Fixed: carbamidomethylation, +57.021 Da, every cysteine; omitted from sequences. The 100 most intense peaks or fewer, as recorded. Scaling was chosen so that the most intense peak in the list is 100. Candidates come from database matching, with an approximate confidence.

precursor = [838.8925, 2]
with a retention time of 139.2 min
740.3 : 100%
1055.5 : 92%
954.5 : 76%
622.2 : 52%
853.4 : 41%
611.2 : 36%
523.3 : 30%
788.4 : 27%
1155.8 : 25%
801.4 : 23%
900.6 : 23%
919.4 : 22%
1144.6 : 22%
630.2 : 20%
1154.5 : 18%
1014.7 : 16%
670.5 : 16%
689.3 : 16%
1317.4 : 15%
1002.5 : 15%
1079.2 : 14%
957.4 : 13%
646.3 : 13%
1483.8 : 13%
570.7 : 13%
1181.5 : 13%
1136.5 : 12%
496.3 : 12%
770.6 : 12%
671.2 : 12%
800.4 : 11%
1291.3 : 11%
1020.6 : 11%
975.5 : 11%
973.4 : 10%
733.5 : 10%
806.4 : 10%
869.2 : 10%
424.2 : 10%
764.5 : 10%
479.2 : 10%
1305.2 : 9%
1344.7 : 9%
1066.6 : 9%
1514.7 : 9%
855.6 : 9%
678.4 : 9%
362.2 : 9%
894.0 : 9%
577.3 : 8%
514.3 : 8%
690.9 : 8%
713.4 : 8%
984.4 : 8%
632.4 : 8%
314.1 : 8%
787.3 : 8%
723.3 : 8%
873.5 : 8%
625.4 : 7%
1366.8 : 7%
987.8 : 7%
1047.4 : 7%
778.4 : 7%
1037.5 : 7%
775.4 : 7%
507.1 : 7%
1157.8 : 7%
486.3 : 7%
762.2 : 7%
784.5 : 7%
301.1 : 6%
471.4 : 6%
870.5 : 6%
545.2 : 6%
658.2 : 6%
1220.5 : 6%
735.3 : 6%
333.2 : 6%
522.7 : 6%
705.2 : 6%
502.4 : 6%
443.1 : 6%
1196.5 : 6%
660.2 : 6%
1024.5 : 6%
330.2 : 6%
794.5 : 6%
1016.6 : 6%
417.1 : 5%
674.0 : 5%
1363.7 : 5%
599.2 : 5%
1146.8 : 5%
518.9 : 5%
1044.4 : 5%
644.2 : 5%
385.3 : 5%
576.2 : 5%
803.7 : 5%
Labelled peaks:
333.2 → y3 +DAK
496.3 → y4 +Y
611.2 → y5 +D
740.3 → y6 +E
853.4 → y7 +L
954.5 → y8 +T
1055.5 → y9 +T
1154.5 → y10 +V
523.3 → b4
622.2 → b5 +V
1066.6 → b9
1181.5 → b10 +D
1344.7 → b11 +Y
479.2 → y4-17
1037.5 → y9-18
1136.5 → y10-18
705.2 → b6-18
806.4 → b7-18
919.4 → b8-18
Peptide matches:
1. VMEYVTTLEDYDAK	99%
Modified residues: none; Calculated monoisotopic mass: 1675.7651 Da; Mass error: +3.2 ppm; Matched intensity: 42%; Cleavages seen: 8 of 13; Measured neutral mass: 1675.770 Da

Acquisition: Sample species: Leishmania donovani. The sample: strain: HU3; material: promastigote cells; time: mid-logarithmic growth phase; medium: RPMI with 10% fetal bovine serum and hemin. The enzyme used for digestion was trypsin. MS used: LTQ Orbitrap Velos. Fragments were measured at unit resolution, so match them within 0.5 m/z.